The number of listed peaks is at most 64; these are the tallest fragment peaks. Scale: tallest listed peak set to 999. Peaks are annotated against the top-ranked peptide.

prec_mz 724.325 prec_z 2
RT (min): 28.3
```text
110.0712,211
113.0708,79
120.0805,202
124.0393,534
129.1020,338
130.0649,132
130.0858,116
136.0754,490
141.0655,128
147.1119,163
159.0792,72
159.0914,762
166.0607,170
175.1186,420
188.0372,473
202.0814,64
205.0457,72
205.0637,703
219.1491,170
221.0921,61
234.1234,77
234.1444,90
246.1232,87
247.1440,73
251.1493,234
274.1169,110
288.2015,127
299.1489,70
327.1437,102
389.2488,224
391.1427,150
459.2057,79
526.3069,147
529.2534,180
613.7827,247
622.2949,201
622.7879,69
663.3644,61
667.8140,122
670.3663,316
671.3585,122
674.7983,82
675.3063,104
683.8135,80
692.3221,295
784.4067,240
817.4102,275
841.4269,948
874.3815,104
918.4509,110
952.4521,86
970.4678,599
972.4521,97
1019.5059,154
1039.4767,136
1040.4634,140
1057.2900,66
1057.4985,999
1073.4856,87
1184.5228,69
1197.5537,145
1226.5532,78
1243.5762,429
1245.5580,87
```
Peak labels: 110.0712 [imm. H]; 141.0655 [b2-CH4SO]; 159.0914 [imm. W]; 175.1186 [y1]; 205.0637 [b2]; 246.1232 [internal WS-CO]; 274.1169 [internal WS]; 288.2015 [y2]; 327.1437 [b3-CH4SO]; 389.2488 [y3]; 391.1427 [b3]; 526.3069 [y4]; 529.2534 [y10^2]; 613.7827 [y11-NH3^2]; 622.2949 [y11^2]; 670.3663 [y6]; 692.3221 [precursor-CH4SO^2]; 784.4067 [y7]; 841.4269 [y8]; 952.4521 [y9-H2O]; 970.4678 [y9]; 1040.4634 [y10-NH3]; 1057.4985 [y10]; 1226.5532 [y11-NH3]; 1243.5762 [y11]
Sequence: GM[+15.9949]WSEGNGSHTIR
Confidence in the match: very strong
Alternative assignments: none
Modifications: oxidation on M2 | Theoretical neutral mass: 1446.6310 Da | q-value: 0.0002 | Source protein: Staphylococcal nuclease domain-containing protein 1 (SND1, Q7KZF4) | Protein positions: 162-174 | Species: Homo sapiens | Measured neutral mass: 1446.635 Da

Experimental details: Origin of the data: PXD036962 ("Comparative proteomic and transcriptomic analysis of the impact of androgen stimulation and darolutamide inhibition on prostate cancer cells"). This sample is of Homo sapiens origin. Peptides were generated by digestion with trypsin. Setup: Q Exactive Plus, HCD.